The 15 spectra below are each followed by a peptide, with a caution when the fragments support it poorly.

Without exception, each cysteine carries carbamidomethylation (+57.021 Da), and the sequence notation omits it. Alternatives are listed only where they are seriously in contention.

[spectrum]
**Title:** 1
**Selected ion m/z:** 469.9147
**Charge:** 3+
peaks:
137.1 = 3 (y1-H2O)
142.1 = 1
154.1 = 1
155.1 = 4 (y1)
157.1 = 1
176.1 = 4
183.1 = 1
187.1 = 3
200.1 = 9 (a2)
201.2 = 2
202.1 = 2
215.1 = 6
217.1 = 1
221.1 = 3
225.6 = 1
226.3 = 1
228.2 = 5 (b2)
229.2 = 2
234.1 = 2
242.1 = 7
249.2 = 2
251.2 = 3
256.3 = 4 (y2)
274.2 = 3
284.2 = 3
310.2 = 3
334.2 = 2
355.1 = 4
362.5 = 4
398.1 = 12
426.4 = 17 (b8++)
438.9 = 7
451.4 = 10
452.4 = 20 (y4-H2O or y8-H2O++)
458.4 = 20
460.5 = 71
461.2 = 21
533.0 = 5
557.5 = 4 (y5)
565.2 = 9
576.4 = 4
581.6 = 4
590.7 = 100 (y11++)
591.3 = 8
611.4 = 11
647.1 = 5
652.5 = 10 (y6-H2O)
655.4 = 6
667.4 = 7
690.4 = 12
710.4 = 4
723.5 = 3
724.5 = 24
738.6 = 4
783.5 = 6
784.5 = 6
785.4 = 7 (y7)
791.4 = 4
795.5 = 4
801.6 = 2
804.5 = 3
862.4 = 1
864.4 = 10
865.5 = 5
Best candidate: NIDGSK(+8.01)DISDVTK(+8.01)
Match probability: 99%
Formula: C45[13C]12H98N12[15N]4O24; Theoretical neutral mass: 1406.7224 Da; Species: Staphylococcus aureus; Measured neutral mass: 1406.722 Da

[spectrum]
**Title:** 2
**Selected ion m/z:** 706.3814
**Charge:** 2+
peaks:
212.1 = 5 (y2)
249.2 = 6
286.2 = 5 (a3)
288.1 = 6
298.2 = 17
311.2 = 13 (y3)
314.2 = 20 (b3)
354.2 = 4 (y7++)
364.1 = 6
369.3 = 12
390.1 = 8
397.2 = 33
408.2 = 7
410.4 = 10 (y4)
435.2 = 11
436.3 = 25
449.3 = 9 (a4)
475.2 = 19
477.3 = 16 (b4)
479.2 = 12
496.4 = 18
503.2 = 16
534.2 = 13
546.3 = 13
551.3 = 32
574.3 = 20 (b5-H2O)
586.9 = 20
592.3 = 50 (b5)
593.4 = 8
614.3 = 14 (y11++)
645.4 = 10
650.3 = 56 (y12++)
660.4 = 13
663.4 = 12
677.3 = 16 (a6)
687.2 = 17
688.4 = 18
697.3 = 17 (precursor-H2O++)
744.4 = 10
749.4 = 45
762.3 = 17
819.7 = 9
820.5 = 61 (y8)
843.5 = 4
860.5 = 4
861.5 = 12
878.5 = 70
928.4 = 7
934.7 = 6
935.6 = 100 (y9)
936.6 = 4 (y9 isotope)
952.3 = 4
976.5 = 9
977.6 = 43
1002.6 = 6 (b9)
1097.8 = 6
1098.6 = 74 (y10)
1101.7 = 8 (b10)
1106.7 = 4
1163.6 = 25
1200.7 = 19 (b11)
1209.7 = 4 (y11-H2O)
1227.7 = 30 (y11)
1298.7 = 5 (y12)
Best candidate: LAEYDIPAEVVGK(+8.01)
Match probability: 99%
Formula: C58[13C]6H102N12[15N]2O21; Theoretical neutral mass: 1410.7486 Da; Species: Staphylococcus aureus; Measured neutral mass: 1410.748 Da

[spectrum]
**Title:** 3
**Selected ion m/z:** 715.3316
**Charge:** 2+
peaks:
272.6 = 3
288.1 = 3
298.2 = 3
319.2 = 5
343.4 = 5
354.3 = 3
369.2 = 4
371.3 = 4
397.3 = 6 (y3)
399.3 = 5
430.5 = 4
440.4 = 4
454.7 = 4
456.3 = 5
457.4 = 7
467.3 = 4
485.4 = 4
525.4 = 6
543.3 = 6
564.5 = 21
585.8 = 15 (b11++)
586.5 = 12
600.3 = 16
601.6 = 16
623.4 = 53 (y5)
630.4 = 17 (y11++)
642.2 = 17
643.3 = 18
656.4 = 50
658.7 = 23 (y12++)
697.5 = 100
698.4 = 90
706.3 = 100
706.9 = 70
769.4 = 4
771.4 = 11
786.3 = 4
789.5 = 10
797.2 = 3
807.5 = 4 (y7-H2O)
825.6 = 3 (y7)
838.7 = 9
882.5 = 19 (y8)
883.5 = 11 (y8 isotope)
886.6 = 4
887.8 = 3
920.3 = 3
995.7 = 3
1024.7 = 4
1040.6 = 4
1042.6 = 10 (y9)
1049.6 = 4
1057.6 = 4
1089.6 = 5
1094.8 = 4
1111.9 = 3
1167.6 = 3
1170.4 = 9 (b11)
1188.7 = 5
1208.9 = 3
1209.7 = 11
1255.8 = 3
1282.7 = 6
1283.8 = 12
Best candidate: IGGCCGTTPEHIK
Match probability: 99%
Formula: C58H96N18O20S2; Theoretical neutral mass: 1428.6490 Da; Species: Staphylococcus aureus; Measured neutral mass: 1428.649 Da

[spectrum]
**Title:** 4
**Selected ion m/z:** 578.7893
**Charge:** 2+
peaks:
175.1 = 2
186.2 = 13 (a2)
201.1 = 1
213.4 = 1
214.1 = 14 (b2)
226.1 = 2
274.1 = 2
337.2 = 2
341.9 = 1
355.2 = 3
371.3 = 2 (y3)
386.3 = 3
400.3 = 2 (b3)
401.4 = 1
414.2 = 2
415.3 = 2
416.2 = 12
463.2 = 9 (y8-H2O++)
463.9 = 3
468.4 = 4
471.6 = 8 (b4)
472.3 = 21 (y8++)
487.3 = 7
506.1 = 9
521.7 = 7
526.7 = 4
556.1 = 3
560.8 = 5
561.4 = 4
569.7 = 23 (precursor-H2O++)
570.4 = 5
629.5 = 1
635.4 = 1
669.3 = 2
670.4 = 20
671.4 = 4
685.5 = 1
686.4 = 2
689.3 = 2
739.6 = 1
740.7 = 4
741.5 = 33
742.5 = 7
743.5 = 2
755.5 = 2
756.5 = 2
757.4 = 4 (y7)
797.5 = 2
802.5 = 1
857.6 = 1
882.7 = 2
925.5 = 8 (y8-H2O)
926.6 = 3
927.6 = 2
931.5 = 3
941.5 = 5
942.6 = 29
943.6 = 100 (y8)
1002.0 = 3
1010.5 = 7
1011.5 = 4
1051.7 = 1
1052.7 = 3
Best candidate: NVWASDIESK(+8.01)
Match probability: 99%
Formula: C44[13C]6H77N11[15N]2O18; Theoretical neutral mass: 1155.5652 Da; Species: Staphylococcus aureus; Measured neutral mass: 1155.564 Da

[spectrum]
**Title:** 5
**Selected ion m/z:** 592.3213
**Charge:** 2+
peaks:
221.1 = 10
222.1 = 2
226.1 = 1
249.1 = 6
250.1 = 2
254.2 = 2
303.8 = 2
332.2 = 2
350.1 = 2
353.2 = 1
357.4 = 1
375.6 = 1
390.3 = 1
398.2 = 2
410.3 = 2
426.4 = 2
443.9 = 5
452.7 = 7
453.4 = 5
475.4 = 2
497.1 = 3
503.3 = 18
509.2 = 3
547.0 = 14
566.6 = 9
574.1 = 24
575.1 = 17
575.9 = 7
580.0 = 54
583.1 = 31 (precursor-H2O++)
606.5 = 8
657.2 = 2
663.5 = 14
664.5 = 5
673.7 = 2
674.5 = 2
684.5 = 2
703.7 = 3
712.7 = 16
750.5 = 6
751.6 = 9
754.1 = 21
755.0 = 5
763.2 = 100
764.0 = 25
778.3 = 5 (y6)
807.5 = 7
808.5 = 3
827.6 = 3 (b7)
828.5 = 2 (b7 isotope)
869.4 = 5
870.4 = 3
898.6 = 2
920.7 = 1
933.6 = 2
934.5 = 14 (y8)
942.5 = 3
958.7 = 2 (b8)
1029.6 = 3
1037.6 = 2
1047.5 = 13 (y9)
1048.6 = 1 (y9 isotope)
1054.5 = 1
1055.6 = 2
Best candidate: K(+8.01)LGVEYEMAK(+8.01)
Match probability: 60%
Other contenders: something unlisted, probability 40%
Measured neutral mass: 1182.628 Da

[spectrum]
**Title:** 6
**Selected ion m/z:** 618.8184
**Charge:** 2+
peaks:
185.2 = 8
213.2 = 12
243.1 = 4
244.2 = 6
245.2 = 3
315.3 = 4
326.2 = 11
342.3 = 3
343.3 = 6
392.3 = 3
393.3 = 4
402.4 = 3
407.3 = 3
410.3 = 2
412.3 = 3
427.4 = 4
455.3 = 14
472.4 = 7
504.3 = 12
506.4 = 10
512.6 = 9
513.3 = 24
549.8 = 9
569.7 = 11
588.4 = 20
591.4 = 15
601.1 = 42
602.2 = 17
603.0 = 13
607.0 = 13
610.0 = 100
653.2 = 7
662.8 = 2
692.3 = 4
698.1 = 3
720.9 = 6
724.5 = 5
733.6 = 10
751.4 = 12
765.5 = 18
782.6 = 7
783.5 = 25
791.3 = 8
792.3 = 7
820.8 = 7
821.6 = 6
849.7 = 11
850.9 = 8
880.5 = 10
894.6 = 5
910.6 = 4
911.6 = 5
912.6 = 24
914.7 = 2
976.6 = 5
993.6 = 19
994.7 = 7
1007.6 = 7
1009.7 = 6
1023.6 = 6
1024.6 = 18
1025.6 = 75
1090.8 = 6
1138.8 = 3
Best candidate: no confident match
Measured neutral mass: 1235.622 Da

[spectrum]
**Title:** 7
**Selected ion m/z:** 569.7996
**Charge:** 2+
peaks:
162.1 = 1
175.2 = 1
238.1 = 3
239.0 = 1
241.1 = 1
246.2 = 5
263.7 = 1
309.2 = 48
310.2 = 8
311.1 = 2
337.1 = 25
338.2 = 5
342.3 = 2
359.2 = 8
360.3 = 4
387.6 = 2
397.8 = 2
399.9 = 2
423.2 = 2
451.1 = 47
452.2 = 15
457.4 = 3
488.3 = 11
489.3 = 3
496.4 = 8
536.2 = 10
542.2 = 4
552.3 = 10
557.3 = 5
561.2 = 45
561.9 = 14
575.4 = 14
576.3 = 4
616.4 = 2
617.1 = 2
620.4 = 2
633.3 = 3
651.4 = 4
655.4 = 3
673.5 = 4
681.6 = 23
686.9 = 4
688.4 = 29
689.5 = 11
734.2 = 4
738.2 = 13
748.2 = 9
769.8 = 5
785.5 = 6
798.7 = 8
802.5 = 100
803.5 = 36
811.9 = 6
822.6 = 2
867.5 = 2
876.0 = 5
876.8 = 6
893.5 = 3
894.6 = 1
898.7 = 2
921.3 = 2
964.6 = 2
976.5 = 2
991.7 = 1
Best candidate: not identified
Measured neutral mass: 1137.585 Da

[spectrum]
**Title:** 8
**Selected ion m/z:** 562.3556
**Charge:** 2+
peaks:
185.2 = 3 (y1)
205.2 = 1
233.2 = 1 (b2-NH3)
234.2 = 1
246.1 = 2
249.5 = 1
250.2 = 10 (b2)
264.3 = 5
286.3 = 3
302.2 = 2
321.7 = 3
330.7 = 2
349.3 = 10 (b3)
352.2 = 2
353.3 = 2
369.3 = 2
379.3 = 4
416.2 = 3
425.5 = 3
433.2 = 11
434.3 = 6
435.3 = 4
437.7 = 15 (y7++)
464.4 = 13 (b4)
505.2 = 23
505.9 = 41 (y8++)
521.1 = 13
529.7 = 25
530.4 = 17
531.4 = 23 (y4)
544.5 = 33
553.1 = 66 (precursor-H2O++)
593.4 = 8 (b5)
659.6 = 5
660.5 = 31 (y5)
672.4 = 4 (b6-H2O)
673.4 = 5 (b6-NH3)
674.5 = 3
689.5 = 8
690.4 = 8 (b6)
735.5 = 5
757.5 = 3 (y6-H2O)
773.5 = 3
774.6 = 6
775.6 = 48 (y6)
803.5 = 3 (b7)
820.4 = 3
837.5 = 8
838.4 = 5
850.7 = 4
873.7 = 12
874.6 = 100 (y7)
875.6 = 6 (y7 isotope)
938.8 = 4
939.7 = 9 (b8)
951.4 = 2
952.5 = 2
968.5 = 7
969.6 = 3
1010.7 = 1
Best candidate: IK(+8.01)VDEPLK(+8.01)R(+10.01)
Match probability: 99%
Formula: C31[13C]18H88N6[15N]8O14; Theoretical neutral mass: 1122.6971 Da; Species: Staphylococcus aureus; Measured neutral mass: 1122.697 Da

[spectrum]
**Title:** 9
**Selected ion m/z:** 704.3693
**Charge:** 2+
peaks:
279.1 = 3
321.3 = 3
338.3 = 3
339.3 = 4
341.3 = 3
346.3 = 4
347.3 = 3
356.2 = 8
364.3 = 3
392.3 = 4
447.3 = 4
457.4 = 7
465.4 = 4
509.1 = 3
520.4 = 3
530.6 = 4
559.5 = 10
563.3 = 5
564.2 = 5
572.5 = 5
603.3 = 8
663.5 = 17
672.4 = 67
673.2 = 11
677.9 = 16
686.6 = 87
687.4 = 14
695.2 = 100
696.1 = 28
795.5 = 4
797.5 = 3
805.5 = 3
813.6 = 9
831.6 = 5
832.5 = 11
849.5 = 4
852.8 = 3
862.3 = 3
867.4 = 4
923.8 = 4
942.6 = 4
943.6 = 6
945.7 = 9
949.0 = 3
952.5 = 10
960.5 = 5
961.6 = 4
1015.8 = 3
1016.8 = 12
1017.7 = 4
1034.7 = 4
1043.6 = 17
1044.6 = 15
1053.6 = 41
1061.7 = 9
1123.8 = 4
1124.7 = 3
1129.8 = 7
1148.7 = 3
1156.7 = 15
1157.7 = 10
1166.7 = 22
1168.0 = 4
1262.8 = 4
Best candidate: no peptide assigned
Measured neutral mass: 1406.724 Da

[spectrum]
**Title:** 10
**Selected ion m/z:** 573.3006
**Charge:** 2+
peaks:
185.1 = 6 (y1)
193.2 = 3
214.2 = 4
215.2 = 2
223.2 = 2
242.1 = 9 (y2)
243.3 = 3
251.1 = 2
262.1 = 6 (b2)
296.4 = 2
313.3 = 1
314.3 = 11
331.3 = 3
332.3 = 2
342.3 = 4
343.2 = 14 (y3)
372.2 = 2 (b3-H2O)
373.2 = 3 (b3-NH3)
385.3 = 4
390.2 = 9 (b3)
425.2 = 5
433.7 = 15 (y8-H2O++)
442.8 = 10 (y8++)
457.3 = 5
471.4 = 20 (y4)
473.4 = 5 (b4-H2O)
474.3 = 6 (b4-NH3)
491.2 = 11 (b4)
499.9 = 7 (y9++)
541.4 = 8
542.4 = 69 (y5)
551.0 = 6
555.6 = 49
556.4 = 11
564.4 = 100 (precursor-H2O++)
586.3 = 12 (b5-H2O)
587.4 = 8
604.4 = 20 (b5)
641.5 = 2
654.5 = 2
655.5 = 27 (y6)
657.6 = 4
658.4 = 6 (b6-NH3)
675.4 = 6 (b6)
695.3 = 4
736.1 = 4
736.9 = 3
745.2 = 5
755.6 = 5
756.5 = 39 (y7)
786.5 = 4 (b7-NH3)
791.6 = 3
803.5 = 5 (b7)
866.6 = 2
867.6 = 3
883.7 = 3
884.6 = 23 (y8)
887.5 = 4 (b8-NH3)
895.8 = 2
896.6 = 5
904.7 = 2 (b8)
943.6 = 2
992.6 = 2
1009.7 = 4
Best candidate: FNQTLAQTGR(+10.01)
Match probability: 99%
Formula: C42[13C]6H78N12[15N]4O16; Theoretical neutral mass: 1144.5864 Da; Species: Staphylococcus aureus; Measured neutral mass: 1144.587 Da

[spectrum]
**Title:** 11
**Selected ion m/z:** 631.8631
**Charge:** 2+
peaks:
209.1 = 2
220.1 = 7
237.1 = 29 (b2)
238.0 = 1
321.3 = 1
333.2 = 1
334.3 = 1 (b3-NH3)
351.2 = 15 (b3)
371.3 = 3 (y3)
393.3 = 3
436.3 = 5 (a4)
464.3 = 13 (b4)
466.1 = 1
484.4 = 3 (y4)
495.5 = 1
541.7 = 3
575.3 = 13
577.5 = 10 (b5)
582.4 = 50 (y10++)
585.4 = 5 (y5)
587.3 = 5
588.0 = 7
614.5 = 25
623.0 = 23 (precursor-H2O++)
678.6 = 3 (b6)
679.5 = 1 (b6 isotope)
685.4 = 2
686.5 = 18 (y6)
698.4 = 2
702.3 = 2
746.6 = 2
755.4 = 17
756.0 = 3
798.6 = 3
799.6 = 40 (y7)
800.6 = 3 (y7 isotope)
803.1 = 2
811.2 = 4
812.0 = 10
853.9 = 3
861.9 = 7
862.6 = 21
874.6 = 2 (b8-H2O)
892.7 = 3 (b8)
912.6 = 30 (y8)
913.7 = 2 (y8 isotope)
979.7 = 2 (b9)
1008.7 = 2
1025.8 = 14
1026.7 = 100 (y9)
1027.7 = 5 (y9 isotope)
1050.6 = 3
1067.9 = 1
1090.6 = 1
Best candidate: VHNIITTLSEK(+8.01)
Match probability: 99%
Formula: C49[13C]6H95N13[15N]2O18; Theoretical neutral mass: 1261.7122 Da; Species: Staphylococcus aureus; Measured neutral mass: 1261.712 Da

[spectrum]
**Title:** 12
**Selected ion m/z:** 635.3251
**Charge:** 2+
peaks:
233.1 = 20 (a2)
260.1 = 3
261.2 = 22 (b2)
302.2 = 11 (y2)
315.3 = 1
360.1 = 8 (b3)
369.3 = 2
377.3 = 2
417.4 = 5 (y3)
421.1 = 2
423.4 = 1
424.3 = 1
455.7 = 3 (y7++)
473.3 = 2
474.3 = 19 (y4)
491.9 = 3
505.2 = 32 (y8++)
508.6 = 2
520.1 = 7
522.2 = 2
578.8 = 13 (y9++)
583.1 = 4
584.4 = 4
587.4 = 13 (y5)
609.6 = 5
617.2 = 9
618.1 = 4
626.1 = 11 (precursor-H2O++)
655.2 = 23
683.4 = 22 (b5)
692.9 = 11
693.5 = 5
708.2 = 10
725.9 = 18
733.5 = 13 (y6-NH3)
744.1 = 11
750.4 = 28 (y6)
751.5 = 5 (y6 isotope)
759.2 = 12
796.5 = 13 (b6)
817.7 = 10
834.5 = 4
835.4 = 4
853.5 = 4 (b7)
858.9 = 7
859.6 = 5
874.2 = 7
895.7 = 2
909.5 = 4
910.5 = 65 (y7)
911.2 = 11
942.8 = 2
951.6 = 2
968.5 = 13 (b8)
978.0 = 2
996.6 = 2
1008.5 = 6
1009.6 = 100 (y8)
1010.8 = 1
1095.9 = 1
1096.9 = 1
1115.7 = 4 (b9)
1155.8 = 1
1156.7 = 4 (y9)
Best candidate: LFVCYLGDFK(+8.01)
Match probability: 99%
Formula: C55[13C]6H88N10[15N]2O15S; Theoretical neutral mass: 1268.6355 Da; Measured neutral mass: 1268.636 Da

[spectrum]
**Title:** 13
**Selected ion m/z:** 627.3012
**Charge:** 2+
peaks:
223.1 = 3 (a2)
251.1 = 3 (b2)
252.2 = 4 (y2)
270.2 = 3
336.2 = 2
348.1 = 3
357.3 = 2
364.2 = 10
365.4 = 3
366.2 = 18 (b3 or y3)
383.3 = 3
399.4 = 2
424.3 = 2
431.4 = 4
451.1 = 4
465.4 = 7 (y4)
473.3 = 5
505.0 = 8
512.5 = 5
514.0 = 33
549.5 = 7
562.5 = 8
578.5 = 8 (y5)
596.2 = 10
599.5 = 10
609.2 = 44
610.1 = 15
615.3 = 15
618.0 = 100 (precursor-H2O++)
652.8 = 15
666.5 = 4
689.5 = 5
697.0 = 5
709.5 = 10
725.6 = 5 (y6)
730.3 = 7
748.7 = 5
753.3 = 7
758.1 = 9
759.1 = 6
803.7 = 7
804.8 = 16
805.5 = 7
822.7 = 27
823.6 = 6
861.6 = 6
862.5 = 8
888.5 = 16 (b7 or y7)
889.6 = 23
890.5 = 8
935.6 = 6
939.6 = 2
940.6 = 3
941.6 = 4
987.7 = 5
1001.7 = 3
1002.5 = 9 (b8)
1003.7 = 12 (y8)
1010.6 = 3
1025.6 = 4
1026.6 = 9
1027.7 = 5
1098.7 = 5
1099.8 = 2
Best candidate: SYDYM(+15.99)LVNPK(+8.01)
Match probability: 99%
Formula: C50[13C]6H84N10[15N]2O18S; Theoretical neutral mass: 1252.5889 Da; Measured neutral mass: 1252.588 Da

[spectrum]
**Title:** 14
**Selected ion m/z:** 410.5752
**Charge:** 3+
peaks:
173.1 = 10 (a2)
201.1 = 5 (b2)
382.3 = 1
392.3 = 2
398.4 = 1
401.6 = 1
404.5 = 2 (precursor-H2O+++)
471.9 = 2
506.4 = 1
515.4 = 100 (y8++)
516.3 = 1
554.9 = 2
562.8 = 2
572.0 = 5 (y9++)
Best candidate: SLSFIK(+8.01)DYIK(+8.01)
Match probability: 90%
Formula: C46[13C]12H92N8[15N]4O16; Theoretical neutral mass: 1228.7038 Da; Species: Staphylococcus aureus; Measured neutral mass: 1228.704 Da

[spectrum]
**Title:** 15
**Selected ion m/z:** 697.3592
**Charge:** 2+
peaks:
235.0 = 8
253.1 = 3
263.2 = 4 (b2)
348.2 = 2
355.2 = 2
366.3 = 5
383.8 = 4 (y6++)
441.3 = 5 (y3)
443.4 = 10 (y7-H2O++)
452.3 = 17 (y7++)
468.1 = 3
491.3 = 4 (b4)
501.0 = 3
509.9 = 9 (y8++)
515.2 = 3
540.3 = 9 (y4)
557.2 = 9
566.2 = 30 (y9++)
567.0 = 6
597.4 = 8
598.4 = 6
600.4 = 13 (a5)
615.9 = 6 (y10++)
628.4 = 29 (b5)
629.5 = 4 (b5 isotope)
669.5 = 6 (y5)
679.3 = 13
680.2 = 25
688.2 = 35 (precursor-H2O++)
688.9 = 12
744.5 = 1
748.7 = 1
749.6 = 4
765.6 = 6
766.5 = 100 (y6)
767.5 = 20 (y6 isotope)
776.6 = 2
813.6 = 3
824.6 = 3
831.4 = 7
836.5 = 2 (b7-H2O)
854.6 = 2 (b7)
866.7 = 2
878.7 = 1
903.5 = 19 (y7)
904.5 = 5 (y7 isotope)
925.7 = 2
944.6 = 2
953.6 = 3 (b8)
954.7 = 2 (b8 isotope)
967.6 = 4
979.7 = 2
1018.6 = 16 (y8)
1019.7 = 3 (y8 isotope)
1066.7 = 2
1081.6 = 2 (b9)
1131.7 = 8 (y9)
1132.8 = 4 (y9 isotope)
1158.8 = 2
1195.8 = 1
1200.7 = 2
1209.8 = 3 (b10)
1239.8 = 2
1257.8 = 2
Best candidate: YVIDHPEVQQR(+10.01)
Match probability: 99%
Formula: C55[13C]6H94N14[15N]4O19; Theoretical neutral mass: 1392.7025 Da; Species: Staphylococcus aureus; Measured neutral mass: 1392.704 Da

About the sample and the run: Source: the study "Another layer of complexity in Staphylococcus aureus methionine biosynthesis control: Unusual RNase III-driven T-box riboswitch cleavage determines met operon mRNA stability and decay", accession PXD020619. Biological source: Staphylococcus aureus subsp. aureus str. Newman. Proteins were subjected to digestion with trypsin. Fragment masses are of low resolution, good to about 0.5 m/z.